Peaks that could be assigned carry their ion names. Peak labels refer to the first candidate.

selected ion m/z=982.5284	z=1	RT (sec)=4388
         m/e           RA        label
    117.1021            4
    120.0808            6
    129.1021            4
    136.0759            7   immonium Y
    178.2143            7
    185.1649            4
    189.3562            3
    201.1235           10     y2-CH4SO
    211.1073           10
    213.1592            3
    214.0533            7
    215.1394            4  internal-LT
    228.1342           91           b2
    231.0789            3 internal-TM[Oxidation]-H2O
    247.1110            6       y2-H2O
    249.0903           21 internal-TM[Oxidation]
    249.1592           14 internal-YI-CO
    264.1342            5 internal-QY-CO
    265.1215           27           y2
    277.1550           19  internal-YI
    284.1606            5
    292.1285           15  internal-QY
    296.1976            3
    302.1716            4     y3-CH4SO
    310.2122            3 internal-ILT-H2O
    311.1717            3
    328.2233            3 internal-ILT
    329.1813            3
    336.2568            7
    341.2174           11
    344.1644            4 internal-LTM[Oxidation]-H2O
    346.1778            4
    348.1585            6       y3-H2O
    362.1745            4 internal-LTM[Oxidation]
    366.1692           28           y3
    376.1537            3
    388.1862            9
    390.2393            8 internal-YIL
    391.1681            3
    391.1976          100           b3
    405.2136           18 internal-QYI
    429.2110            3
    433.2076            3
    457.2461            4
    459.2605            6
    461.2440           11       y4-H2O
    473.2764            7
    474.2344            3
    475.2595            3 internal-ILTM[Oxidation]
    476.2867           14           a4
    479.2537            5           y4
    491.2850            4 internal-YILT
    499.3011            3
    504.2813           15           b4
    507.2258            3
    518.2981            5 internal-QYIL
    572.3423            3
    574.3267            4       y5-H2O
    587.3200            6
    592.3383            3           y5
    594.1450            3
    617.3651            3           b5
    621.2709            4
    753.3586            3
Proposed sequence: VQYILTM[Oxidation]V
Confidence in the match: 0.99
PTMs: oxidation on M7 | Formula: C45H75N9O13S | Bond coverage: 5 of 7 | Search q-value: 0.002 | From protein: V-type proton ATPase subunit H (ATP6V1H, Q9UI12) | Species: Homo sapiens | Residues the ladder does not order: V1-Q2, M7-V8

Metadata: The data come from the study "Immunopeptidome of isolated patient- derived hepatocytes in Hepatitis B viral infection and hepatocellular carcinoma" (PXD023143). The material is from Homo sapiens. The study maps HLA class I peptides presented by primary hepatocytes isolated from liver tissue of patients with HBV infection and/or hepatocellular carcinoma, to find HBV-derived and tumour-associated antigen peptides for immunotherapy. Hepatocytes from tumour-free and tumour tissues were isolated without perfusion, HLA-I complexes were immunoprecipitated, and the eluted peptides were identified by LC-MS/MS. Sample details: extract: HLA-I bound peptides (immunoprecipitation). The spectra come from peptides that were not subjected to protease digestion. Instrument: Orbitrap Fusion Lumos, HCD.